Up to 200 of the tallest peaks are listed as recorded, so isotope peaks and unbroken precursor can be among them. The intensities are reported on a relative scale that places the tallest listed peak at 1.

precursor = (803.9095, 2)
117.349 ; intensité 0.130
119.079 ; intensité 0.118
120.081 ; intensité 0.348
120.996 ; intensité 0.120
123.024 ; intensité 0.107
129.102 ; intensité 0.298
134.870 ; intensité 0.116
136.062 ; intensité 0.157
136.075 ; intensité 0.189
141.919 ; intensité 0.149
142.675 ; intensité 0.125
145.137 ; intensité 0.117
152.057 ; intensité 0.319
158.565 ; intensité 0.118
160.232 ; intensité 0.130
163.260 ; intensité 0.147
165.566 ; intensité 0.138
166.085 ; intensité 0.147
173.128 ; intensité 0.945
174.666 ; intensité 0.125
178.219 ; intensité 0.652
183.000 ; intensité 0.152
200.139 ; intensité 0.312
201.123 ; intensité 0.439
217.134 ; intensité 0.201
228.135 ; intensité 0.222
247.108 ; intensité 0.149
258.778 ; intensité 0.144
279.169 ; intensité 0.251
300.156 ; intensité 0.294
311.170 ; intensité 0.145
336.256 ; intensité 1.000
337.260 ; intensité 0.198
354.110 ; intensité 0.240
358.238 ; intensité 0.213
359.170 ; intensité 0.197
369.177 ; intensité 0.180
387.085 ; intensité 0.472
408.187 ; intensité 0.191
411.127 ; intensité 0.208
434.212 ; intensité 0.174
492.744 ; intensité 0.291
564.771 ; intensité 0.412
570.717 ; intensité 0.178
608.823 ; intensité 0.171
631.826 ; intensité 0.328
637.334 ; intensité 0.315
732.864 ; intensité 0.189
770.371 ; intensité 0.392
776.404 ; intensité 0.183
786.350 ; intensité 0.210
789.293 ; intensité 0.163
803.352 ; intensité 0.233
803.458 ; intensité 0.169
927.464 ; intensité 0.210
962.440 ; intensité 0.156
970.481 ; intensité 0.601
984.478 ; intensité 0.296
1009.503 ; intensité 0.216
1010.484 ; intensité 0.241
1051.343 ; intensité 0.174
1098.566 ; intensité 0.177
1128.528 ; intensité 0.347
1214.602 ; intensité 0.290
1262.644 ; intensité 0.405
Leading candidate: SISGPGVDKEPFNLF (99%)
Backbone bonds with an ion: 7 of 14
Protein: Desmocollin-1 (DSC1, Q08554)
Residues: 171-185
Precursor neutral mass: 1605.804 Da
Residues whose order the peaks leave open: S1-I2, S3-G4, P5-V7, D8-E10, P11-F12
Assigned peaks:
* 120.081 = immonium F
* 166.085 = y1
* 173.128 = a2
* 201.123 = b2
* 279.169 = y2
* 311.170 = internal GPGV
* 359.170 = internal PFN
* 369.177 = internal PGVD
* 631.826 = y11++
* 637.334 = y5
* 970.481 = b10
* 1009.503 = y8
* 1214.602 = b12
* 1262.644 = y11

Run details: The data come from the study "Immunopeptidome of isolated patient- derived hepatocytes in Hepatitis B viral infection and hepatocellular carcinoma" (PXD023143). Sample origin: Homo sapiens. Sample conditions: extract: HLA-I bound peptides (immunoprecipitation). No protease step here; the peptides were measured undigested. These are HCD spectra acquired on Orbitrap Fusion Lumos.